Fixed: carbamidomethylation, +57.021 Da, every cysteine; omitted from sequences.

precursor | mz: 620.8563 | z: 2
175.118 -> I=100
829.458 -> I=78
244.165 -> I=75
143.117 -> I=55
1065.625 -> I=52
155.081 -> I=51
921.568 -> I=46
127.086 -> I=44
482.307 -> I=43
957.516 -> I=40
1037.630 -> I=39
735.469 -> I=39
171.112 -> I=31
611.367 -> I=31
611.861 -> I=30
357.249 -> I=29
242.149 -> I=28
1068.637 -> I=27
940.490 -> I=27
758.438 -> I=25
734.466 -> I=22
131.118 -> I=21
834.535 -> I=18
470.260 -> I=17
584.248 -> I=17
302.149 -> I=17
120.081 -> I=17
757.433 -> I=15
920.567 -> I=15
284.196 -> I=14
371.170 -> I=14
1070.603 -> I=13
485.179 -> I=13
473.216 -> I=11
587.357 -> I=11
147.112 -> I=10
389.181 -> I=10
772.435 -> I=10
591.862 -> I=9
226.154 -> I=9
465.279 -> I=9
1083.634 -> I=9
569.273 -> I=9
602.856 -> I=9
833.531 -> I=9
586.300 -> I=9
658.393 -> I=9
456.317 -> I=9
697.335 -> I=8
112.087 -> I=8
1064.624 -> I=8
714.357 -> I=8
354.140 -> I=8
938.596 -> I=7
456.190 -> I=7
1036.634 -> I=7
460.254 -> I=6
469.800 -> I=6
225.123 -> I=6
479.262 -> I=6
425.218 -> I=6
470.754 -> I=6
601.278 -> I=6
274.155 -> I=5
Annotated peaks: 147.11 -> y1 | 244.17 -> y2 | 357.25 -> y3 | 456.32 -> y4 | 587.36 -> y5 | 658.39 -> y6 | 772.44 -> y7 | 829.46 -> y8 | 957.52 -> y9 | 479.26 -> y9 2+ | 1070.60 -> y10 | 171.11 -> b2 | 284.20 -> b3 | 226.15 -> y2-H2O | 940.49 -> y9-NH3 | 470.75 -> y9-NH3 2+ | 143.12 -> a2
Putative peptide: GILQGNAMVLPK
Estimated confidence: 50%
Also possible: GIIQGNAMVLPK 50%
Precursor neutral mass: 1239.698 Da

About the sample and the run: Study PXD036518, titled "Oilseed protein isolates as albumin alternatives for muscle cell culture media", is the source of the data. The study tests bulk oilseed protein isolates from rapeseed, cottonseed and soybean as cheap replacements for recombinant albumin in serum-free media for bovine muscle stem cells. The isolates were characterized by shotgun proteomics to relate their protein composition to their function in culture. Recorded for this sample: organism: Brassica napus; material: rapeseed protein isolate; extract: alkaline extraction, acid precipitation, soluble at pH 7.2, ultrafiltration 3 kDa. The protease here was trypsin. Mass spectrometer: Orbitrap Exploris 480. Fragmentation method: HCD.